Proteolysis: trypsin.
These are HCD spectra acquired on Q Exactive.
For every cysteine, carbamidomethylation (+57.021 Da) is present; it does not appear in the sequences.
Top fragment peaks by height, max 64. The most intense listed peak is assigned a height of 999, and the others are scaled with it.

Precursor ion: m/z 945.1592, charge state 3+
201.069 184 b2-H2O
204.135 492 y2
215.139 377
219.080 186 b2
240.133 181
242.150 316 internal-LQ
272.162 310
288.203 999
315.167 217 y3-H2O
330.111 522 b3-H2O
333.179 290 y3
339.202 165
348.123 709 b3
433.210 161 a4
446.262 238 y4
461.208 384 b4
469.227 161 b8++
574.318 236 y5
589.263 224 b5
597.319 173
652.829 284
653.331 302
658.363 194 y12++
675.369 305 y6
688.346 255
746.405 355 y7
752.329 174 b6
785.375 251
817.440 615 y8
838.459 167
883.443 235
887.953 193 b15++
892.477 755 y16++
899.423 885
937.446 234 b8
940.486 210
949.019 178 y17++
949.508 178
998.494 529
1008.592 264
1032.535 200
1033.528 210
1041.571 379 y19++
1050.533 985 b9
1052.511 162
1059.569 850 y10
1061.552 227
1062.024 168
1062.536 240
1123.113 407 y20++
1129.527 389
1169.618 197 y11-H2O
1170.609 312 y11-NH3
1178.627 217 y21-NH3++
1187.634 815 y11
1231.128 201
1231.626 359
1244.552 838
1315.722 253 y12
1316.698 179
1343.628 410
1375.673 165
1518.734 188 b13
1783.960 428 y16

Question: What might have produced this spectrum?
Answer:
* MSELQYGKIPELEKQLEAATQLEGK (prob. 0.99)

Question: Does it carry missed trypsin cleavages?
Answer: Number missed: 2, directly after K8 and K14.

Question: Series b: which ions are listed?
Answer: b2, b3, b4, b5, b6, b8, b9, b13 and b15.

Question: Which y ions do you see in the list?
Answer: y2, y3, y4, y5, y6, y7, y8, y10, y11, y12, y16, y17, y19 and y20.